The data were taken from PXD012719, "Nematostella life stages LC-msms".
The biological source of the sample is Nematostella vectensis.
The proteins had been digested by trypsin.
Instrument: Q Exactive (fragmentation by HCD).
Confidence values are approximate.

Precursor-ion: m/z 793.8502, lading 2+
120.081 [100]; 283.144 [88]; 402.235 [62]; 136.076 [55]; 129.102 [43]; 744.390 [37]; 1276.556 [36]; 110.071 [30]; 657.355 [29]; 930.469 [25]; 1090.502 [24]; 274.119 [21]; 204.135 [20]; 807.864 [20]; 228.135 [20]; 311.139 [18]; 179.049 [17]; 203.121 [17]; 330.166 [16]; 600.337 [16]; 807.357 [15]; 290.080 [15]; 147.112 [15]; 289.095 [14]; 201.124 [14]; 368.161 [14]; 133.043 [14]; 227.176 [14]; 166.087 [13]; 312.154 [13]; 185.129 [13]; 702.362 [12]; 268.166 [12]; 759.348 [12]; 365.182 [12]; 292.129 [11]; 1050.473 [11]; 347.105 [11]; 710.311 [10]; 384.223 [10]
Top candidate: FYGEC(cam)WSGPTPTGK
Certainty: 99%
PTMs: carbamidomethylation on C5; Elemental formula: C72H99N17O22S; Calculated mass: 1585.6871 Da; Bond coverage: 10 of 13; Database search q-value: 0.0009; Observed mass: 1585.686 Da
Interpreted peaks:
* 120.081 = imm F
* 129.102 = y1-H2O
* 133.043 = imm C(cam)
* 136.076 = imm Y
* 147.112 = y1
* 204.135 = y2
* 274.119 = internal WS
* 283.144 = a2
* 290.080 = internal EC(cam)
* 311.139 = b2
* 347.105 = internal GEC(cam)
* 368.161 = b3
* 384.223 = y4-H2O
* 402.235 = y4
* 600.337 = y6
* 657.355 = y7
* 744.390 = y8
* 930.469 = y9
* 1090.502 = y10
* 1276.556 = y12